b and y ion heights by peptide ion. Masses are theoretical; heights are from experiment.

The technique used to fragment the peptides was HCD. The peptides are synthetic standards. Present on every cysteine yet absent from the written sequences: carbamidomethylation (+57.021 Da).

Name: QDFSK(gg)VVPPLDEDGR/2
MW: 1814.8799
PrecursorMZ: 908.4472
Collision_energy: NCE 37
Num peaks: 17
175.119 50 y1
232.140 360 y2
244.093 90 b2
347.167 60 y3
391.161 70 b3
449.717 20 y8(2+)
476.210 210 y4
478.193 20 b4
591.237 40 y5
704.321 20 y6
720.331 20 b5
801.374 180 y7
898.427 999 y8
997.495 300 y9
1096.563 200 y10
1338.701 40 y11
1425.733 40 y12

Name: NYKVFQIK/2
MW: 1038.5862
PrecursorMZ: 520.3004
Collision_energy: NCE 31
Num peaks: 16
147.113 340 y1
260.197 220 y2
278.114 260 b2
381.747 320 y6(2+)
388.255 90 y3
390.706 50 b6(2+)
406.208 70 b3
463.279 450 y7(2+)
505.277 180 b4
535.324 539 y4
634.392 949 y5
652.345 50 b5
762.487 999 y6
780.404 150 b6
893.488 80 b7
925.551 90 y7

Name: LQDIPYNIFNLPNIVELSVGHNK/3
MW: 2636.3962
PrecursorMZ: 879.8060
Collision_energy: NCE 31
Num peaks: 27
147.113 60 y1
242.150 420 b2
261.156 90 y2
357.177 999 b3
398.215 90 y3
455.236 240 y4
470.261 110 b4
554.305 130 y5
567.314 10 b5
641.337 240 y6
653.859 80 y12(2+)
710.401 20 y13(2+)
730.377 20 b6
754.421 200 y7
844.420 60 b7
883.463 210 y8
957.504 20 b8
982.532 210 y9
1084.579 40 y19(2+)
1095.616 60 y10
1104.572 10 b9
1209.659 40 y11
1218.615 20 b10
1306.711 529 y12
1419.795 80 y13
1533.838 60 y14
1680.907 60 y15

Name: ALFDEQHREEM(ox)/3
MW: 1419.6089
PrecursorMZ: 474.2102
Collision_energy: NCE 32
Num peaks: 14
166.053 969 y1
185.128 280 b2
295.096 50 y2
359.153 60 y5(2+)
423.182 30 y6(2+)
487.703 200 y7(2+)
545.217 519 y8(2+)
580.240 260 y4
618.751 999 y9(2+)
675.293 90 y10(2+)
717.298 460 y5
845.357 140 y6
974.400 90 y7
1089.427 100 y8

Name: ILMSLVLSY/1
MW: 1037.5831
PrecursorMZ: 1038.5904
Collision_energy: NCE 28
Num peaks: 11
227.175 200 b2
269.113 70 y2
358.216 90 b3
382.197 60 y3
445.248 450 b4
558.332 639 b5
594.350 110 y5
657.400 999 b6
681.382 20 y6
770.484 200 b7
857.516 80 b8

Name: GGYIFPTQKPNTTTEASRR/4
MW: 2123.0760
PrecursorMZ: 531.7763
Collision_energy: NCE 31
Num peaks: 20
115.050 10 b2
175.119 40 y1
278.114 250 b3
391.198 60 b4
410.717 10 y7(2+)
420.893 20 y11(3+)
497.262 140 y13(3+)
518.263 20 y9(2+)
529.613 999 y14(3+)
538.266 30 b5
566.789 380 y10(2+)
578.636 759 y15(3+)
602.311 20 b11(2+)
616.331 30 y16(3+)
630.836 150 y11(2+)
694.866 190 y12(2+)
736.366 20 b7
745.390 260 y13(2+)
793.916 250 y14(2+)
867.450 30 y15(2+)

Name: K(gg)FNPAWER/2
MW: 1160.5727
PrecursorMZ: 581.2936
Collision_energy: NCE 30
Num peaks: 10
175.119 430 y1
304.162 210 y2
390.214 220 b2
490.241 150 y3
504.257 340 b3
561.278 80 y4
658.331 999 y5
672.346 30 b5
772.374 859 y6
919.442 440 y7

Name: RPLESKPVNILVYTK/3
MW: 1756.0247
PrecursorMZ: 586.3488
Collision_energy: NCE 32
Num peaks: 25
147.113 371 y1
248.160 428 y2
254.161 57 b2
356.211 29 b6(2+)
367.245 86 b3
404.737 200 b7(2+)
411.224 371 y3
454.272 257 b8(2+)
496.288 342 b4
510.292 228 y4
511.293 171 b9(2+)
523.816 457 y9(2+)
567.835 314 b10(2+)
583.320 371 b5
623.376 371 y5
624.377 371 b11(2+)
673.911 228 b12(2+)
711.415 999 b6
736.460 200 y6
755.443 57 b13(2+)
800.969 29 y14(2+)
850.503 571 y7
907.536 57 b8
949.572 143 y8
1046.625 257 y9

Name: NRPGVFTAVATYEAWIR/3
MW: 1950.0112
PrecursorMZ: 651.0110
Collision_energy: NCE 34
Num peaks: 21
175.119 769 y1
271.151 120 b2
288.203 180 y2
386.709 180 b7(2+)
422.227 290 b8(2+)
471.761 140 b9(2+)
474.282 210 y3
524.294 330 b5
545.319 529 y4
557.804 140 b11(2+)
671.362 290 b6
674.362 639 y5
772.410 350 b7
837.425 589 y6
843.447 999 b8
938.473 819 y7
942.516 270 b9
1009.510 599 y8
1013.553 170 b10
1108.579 130 y9
1179.616 120 y10